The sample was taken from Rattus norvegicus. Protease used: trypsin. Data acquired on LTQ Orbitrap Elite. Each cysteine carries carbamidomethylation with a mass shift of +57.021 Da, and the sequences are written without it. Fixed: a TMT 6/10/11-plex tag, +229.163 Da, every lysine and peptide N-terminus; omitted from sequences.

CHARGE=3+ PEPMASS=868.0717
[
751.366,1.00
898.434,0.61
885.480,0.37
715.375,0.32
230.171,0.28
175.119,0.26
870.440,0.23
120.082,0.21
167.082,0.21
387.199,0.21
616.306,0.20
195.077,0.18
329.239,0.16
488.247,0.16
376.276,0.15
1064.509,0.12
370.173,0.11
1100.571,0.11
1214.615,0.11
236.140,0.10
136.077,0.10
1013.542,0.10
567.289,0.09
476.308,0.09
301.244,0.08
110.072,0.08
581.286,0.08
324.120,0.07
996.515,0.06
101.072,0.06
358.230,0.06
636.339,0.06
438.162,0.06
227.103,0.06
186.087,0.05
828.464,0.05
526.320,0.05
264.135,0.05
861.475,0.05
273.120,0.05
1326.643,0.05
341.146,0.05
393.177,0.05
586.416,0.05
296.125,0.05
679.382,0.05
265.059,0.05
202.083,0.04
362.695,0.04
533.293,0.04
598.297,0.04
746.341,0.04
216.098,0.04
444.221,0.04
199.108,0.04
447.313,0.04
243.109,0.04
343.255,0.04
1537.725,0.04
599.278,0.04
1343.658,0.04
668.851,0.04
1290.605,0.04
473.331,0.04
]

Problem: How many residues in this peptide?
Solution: A total of 20 residues.

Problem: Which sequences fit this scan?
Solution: VFCDFPS[+79.9663]PENSQGIVQTPDR (99%)

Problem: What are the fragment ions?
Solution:
* 101.072 = Q immonium
* 120.082 = F immonium
* 175.119 = y1
* 186.087 = internal QG
* 199.108 = internal TP
* 202.083 = internal NS
* 216.098 = internal SQ
* 227.103 = internal PE
* 230.171 = tag ion
* 265.059 = internal PS[+79.9663]
* 273.120 = y2-NH3
* 301.244 = a1
* 329.239 = b1
* 341.146 = internal PEN
* 370.173 = y3-NH3
* 387.199 = y3
* 476.308 = b2
* 488.247 = y4
* 598.297 = y5-H2O
* 599.278 = y5-NH3
* 616.306 = y5
* 636.339 = b3
* 715.375 = y6
* 751.366 = b4
* 828.464 = y7
* 870.440 = a5
* 885.480 = y8
* 898.434 = b5
* 996.515 = y9-NH3
* 1013.542 = y9
* 1064.509 = b7-H3PO4
* 1100.571 = y10
* 1214.615 = y11
* 1290.605 = b9-H3PO4
* 1326.643 = y12-NH3
* 1343.658 = y12

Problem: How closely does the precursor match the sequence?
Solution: Compared with the calculated m/z (868.0664), the error amounts to +6.1 ppm.

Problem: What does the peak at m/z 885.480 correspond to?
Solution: Assignment for m/z 885.480: y8, i.e. the last 8 residues (GIVQTPDR), charge 1+.

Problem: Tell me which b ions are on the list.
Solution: b1, b2, b3, b4 and b5.